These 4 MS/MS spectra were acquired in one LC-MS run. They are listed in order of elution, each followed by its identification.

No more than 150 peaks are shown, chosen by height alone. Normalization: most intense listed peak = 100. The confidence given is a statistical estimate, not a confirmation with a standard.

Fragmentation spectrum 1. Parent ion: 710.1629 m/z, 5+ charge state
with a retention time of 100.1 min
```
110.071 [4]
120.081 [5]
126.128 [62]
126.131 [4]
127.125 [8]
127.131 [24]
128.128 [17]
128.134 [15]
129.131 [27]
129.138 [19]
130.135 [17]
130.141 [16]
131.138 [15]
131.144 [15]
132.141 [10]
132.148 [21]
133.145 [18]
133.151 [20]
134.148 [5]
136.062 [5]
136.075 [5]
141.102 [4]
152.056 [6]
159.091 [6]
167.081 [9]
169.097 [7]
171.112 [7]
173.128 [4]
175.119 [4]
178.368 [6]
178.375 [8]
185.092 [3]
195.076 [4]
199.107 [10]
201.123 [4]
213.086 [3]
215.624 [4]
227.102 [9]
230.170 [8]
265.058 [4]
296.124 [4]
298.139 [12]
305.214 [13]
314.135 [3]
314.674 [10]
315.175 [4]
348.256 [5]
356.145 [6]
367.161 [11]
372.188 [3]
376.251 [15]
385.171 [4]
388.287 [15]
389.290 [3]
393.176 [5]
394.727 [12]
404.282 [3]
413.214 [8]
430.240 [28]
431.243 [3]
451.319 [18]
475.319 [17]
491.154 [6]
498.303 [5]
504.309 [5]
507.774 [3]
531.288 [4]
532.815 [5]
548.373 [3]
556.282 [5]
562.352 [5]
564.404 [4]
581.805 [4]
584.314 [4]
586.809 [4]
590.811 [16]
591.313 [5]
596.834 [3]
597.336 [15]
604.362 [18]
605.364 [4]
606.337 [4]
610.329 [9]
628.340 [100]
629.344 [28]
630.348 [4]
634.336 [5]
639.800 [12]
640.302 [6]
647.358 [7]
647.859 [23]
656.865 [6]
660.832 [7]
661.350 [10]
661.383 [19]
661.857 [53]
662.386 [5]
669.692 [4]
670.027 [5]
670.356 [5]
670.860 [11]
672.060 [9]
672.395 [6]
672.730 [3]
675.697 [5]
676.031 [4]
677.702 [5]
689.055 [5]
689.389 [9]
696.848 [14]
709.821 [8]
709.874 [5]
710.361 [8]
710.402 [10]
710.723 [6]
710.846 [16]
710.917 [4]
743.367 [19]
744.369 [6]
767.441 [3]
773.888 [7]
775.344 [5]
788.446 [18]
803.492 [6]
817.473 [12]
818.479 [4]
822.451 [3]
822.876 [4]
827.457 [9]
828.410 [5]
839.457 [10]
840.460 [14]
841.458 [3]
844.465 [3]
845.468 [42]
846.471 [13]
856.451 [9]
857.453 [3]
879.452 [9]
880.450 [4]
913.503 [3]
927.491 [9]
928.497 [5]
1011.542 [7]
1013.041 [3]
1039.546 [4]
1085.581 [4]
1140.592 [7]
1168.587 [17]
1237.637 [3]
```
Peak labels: 175.119 = y1, 430.240 = y4, 215.624 = y4^2, 531.288 = y5, 628.340 = y6, 314.674 = y6^2, 743.367 = y7, 372.188 = y7^2, 856.451 = y8, 927.491 = y9, 376.251 = b1, 475.319 = b2, 604.362 = b3, 661.383 = b4, 845.468 = b6, 315.175 = y3-18, 413.214 = y4-17, 610.329 = y6-18, 827.457 = b6-18, 1011.542 = b8-98, 1237.637 = b10-98, 1013.041 = b14-98^2, 348.256 = a1, 817.473 = a6, 296.124 = internal DPT-18, 298.139 = internal PAE, 314.135 = internal DPT, 356.145 = internal EPE, 385.171 = internal PAES, 491.154 = internal PS(ph)PE, 788.446 = internal PEEK(tmtpro), 305.214 = intact tag, 126.128 = reporter ion, 126.131 = reporter ion, 127.125 = reporter ion, 127.131 = reporter ion, 128.128 = reporter ion, 128.134 = reporter ion, 129.131 = reporter ion, 129.138 = reporter ion, 130.135 = reporter ion, 130.141 = reporter ion, 131.138 = reporter ion, 131.144 = reporter ion, 132.141 = reporter ion, 132.148 = reporter ion, 133.145 = reporter ion, 133.151 = reporter ion, 134.148 = reporter ion, 431.243 = y4+i, 605.364 = b3+i, 629.344 = y6+i, 630.348 = y6+2i, 662.386 = b4+i, 744.369 = y7+i, 818.479 = a6+i, 846.471 = b6+i, 857.453 = y8+i, 928.497 = y9+i
Best hit: (tmtpro)-AVEGPSPS(ph)PEPEEK(tmtpro)PAESLAIDPTPGTR [0.85]; (tmtpro)-AVEGPSPSPEPEEK(tmtpro)PAES(ph)LAIDPTPGTR [0.10]

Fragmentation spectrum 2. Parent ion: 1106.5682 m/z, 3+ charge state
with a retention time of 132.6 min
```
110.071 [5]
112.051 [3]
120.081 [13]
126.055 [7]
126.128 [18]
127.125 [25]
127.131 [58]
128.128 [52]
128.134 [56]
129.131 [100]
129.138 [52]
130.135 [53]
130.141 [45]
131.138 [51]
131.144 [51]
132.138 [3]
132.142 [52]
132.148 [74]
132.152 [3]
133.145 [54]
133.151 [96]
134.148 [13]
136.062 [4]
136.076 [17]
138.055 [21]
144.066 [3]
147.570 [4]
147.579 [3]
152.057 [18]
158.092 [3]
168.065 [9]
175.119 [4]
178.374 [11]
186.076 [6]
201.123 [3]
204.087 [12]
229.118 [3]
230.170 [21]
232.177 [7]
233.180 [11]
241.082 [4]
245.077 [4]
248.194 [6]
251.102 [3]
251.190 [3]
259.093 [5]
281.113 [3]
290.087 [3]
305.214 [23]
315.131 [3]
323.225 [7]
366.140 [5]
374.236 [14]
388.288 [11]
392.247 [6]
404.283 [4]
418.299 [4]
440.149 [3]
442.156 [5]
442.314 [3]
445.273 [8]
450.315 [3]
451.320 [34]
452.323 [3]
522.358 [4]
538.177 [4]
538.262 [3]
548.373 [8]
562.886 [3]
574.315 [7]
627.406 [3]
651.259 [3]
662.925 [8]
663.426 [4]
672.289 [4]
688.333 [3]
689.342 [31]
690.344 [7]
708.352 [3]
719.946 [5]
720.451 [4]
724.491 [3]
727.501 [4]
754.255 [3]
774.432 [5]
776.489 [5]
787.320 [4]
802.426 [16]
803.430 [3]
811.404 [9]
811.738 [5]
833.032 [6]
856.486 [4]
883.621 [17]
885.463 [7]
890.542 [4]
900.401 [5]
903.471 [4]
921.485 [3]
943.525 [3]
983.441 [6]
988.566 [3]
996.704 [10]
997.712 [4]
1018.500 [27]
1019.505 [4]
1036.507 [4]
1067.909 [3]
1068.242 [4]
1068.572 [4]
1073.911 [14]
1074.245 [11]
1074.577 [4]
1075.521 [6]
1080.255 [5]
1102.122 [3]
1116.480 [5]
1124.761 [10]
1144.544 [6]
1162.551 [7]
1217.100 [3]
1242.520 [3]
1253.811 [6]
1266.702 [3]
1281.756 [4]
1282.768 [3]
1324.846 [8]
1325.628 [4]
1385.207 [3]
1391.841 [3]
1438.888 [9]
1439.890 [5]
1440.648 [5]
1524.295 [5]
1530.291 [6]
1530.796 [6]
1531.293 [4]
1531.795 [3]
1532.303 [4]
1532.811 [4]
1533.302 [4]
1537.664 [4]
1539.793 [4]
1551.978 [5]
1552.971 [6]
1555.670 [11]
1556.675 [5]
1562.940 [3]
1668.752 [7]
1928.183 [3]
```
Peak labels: 451.320 = y1, 883.621 = y2, 442.314 = y2^2, 996.704 = y3, 1124.761 = y4, 562.886 = y4^2, 1253.811 = y5, 627.406 = y5^2, 1324.846 = y6, 662.925 = y6^2, 1438.888 = y7, 719.946 = y7^2, 1551.978 = y8, 776.489 = y8^2, 833.032 = y9^2, 890.542 = y10^2, 672.289 = b3, 787.320 = b4, 900.401 = b5, 1116.480 = b7, 445.273 = b2-98, 574.315 = b3-98, 689.342 = b4-98, 802.426 = b5-98, 903.471 = b6-98, 983.441 = b6-18, 1018.500 = b7-98, 1075.521 = b8-98, 1162.551 = b9-98, 1242.520 = b9-18, 1325.628 = b10-98, 1440.648 = b11-98, 1555.670 = b12-98, 1668.752 = b13-98, 1385.207 = b20-98^2, 1073.911 = prec-98^3, 201.123 = internal DL-28, 229.118 = internal DL, 245.077 = internal ED, 251.102 = internal SY, 315.131 = internal NAE, 136.076 = imm(Y), 305.214 = intact tag, 126.128 = reporter ion, 127.125 = reporter ion, 127.131 = reporter ion, 128.128 = reporter ion, 128.134 = reporter ion, 129.131 = reporter ion, 129.138 = reporter ion, 130.135 = reporter ion, 130.141 = reporter ion, 131.138 = reporter ion, 131.144 = reporter ion, 132.138 = reporter ion, 132.142 = reporter ion, 132.148 = reporter ion, 132.152 = reporter ion, 133.145 = reporter ion, 133.151 = reporter ion, 134.148 = reporter ion, 452.323 = y1+i, 663.426 = y6^2+i, 690.344 = b4-98+i, 720.451 = y7^2+i, 803.430 = b5-98+i, 997.712 = y3+i, 1019.505 = b7-98+i, 1074.245 = prec-98^3+i, 1074.577 = prec-98^3+2i, 1439.890 = y7+i, 1552.971 = y8+i, 1556.675 = b12-98+i
Best hit: (tmtpro)-S(ph)AEDLTDGSYDDILNAEQLK(tmtpro)K(tmtpro) [0.99]

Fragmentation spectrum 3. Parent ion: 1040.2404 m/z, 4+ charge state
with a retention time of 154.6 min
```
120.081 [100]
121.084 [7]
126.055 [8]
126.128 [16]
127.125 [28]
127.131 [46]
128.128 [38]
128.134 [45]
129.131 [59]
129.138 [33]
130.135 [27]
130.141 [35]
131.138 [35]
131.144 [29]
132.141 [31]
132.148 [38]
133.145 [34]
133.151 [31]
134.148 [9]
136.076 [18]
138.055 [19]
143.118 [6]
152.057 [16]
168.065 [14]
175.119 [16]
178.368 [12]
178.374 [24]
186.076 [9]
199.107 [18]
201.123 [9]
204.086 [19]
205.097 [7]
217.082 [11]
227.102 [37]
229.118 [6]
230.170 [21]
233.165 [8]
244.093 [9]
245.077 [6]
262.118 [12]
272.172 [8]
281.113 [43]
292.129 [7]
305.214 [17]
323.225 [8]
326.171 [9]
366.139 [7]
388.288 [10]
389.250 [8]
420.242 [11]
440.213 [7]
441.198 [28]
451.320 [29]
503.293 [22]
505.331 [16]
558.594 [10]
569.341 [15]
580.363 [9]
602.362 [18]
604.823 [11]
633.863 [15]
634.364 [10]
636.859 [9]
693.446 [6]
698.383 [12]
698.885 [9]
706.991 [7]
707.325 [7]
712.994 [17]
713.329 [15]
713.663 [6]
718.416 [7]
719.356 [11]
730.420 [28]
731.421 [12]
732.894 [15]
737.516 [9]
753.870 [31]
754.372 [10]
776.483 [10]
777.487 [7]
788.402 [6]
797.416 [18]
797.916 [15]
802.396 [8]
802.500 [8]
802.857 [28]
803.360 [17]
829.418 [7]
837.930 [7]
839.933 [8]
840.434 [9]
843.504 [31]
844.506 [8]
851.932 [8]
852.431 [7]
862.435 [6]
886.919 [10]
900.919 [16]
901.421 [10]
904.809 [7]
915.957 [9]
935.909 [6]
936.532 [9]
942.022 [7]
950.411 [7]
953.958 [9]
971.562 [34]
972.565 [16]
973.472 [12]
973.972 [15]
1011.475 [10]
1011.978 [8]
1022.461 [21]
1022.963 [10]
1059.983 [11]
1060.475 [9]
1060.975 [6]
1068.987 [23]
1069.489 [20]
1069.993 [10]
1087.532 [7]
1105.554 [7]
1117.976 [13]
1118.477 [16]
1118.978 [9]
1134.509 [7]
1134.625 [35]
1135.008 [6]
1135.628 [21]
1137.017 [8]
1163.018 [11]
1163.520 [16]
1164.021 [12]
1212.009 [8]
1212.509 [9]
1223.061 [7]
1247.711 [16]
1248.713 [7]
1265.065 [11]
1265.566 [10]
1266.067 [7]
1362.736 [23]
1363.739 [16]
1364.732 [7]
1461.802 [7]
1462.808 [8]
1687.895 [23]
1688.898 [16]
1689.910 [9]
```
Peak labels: 175.119 = y1, 389.250 = y3, 503.293 = y4, 602.362 = y5, 730.420 = y6, 843.504 = y7, 971.562 = y8, 1134.625 = y9, 1247.711 = y10, 1362.736 = y11, 1461.802 = y12, 1687.895 = y14, 737.516 = b1, 604.823 = b6-98^2, 719.356 = b9-98^2, 802.857 = b10-98^2, 900.919 = b12-98^2, 1022.461 = b14-98^2, 326.171 = internal PEV, 440.213 = internal PVQD, 441.198 = internal PEVD, 136.076 = imm(Y), 305.214 = intact tag, 126.128 = reporter ion, 127.125 = reporter ion, 127.131 = reporter ion, 128.128 = reporter ion, 128.134 = reporter ion, 129.131 = reporter ion, 129.138 = reporter ion, 130.135 = reporter ion, 130.141 = reporter ion, 131.138 = reporter ion, 131.144 = reporter ion, 132.141 = reporter ion, 132.148 = reporter ion, 133.145 = reporter ion, 133.151 = reporter ion, 134.148 = reporter ion, 731.421 = y6+i, 803.360 = b10-98^2+i, 844.506 = y7+i, 901.421 = b12-98^2+i, 972.565 = y8+i, 1022.963 = b14-98^2+i, 1135.628 = y9+i, 1248.713 = y10+i, 1363.739 = y11+i, 1364.732 = y11+2i, 1462.808 = y12+i, 1688.898 = y14+i, 1689.910 = y14+2i
Best hit: (tmtpro)-K(tmtpro)GS(ph)DDDGGDS(ph)PVQDIDTPEVDLYQLQVNTLR [0.99]

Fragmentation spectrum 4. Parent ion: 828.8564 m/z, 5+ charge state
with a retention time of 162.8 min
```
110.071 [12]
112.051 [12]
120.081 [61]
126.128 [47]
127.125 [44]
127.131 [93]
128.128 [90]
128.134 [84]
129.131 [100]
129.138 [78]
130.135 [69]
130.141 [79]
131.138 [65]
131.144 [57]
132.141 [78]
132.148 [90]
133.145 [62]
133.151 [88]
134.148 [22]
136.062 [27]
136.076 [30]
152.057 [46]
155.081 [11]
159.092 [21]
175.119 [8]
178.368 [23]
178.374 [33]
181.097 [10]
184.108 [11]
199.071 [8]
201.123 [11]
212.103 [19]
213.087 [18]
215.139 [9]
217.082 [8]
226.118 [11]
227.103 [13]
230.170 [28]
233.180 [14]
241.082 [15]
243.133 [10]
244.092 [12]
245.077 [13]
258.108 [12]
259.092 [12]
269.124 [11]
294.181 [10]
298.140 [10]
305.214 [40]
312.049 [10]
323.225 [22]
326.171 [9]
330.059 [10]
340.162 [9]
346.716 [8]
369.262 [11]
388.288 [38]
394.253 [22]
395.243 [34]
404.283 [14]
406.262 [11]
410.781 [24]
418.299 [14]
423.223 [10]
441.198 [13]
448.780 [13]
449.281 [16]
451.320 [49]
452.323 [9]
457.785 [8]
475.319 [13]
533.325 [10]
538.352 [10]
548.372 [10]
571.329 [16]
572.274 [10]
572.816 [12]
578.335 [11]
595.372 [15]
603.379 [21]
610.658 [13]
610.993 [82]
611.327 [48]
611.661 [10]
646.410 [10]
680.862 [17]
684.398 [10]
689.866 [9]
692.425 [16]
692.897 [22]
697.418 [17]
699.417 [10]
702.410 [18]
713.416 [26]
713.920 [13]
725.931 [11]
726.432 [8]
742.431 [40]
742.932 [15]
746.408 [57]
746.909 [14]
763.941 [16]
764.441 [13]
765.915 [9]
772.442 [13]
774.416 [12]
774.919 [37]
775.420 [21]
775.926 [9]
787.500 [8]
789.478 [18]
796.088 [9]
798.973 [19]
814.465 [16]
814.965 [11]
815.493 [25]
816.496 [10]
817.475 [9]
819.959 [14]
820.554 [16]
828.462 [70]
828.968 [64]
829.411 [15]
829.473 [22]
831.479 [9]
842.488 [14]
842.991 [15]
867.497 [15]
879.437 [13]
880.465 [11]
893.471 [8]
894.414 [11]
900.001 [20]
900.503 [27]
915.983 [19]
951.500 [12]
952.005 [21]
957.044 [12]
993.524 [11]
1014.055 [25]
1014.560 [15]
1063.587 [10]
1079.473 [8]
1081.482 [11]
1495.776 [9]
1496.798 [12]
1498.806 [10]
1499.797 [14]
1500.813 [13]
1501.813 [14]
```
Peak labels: 451.320 = y1, 538.352 = y2, 595.372 = y3, 692.425 = y4, 346.716 = y4^2, 789.478 = y5, 395.243 = y5^2, 571.329 = y9^2, 692.897 = y11^2, 742.431 = y12^2, 798.973 = y13^2, 842.488 = y14^2, 900.001 = y15^2, 1014.055 = y17^2, 1063.587 = y18^2, 369.262 = b1^2, 572.816 = b4^2, 689.866 = b6^2, 746.408 = b7^2, 774.919 = b8^2, 880.465 = b10^2, 915.983 = b11^2, 951.500 = b12^2, 820.554 = b2-98, 410.781 = b2-98^2, 680.862 = b6-18^2, 697.418 = b7-98^2, 725.931 = b8-98^2, 765.915 = b8-18^2, 831.479 = b10-98^2, 269.124 = internal GPN, 340.162 = internal GPNA, 120.081 = imm(F), 305.214 = intact tag, 126.128 = reporter ion, 127.125 = reporter ion, 127.131 = reporter ion, 128.128 = reporter ion, 128.134 = reporter ion, 129.131 = reporter ion, 129.138 = reporter ion, 130.135 = reporter ion, 130.141 = reporter ion, 131.138 = reporter ion, 131.144 = reporter ion, 132.141 = reporter ion, 132.148 = reporter ion, 133.145 = reporter ion, 133.151 = reporter ion, 134.148 = reporter ion, 452.323 = y1+i, 726.432 = b8-98^2+i, 742.932 = y12^2+i, 746.909 = b7^2+i, 775.420 = b8^2+i, 775.926 = b8^2+2i, 842.991 = y14^2+i, 900.503 = y15^2+i, 952.005 = b12^2+i, 1014.560 = y17^2+i
Best hit: (tmtpro)-K(tmtpro)T(ph)PESFLGPNAALVDLDSLVSRPGPTPPGSK(tmtpro) [0.98]

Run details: Species of origin: Mus musculus. Sample details: material: pancreas tissue; extract: phosphopeptide enrichment (Fe-NTA). Proteolytic enzyme: trypsin. For these measurements the instrument was Orbitrap Fusion Lumos and fragmentation was done by HCD.